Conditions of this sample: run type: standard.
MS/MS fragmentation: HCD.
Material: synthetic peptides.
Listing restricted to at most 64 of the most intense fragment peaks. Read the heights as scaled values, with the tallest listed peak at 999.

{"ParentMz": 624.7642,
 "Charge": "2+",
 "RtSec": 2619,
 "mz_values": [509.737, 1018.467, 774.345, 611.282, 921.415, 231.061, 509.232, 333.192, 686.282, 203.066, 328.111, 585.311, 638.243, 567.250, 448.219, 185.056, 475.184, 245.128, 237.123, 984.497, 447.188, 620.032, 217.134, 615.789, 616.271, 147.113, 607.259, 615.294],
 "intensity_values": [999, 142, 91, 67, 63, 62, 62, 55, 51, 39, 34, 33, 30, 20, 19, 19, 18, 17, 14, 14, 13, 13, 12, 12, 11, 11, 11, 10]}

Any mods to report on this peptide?
Negative.

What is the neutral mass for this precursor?
From (m/z − 1.00728) × 2 we get 1247.514 Da.

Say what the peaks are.
m/z 147.113: y1 +K
m/z 333.192: y2 +W
m/z 448.219: y3 +D
m/z 611.282: y4 +Y
m/z 774.345: y5 +Y
m/z 921.415: y6 +F
m/z 1018.467: y7 +P
m/z 509.737: y7++
m/z 567.250: y8++ +D
m/z 231.061: b2 +DD
m/z 328.111: b3 +P
m/z 475.184: b4 +F
m/z 638.243: b5 +Y
m/z 203.066: a2
m/z 447.188: a4
m/z 217.134: int(PF-CO)
m/z 245.128: int(PF)
m/z 686.282: int(PFYYD)

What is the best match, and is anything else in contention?
- DDPFYYDWK | near certain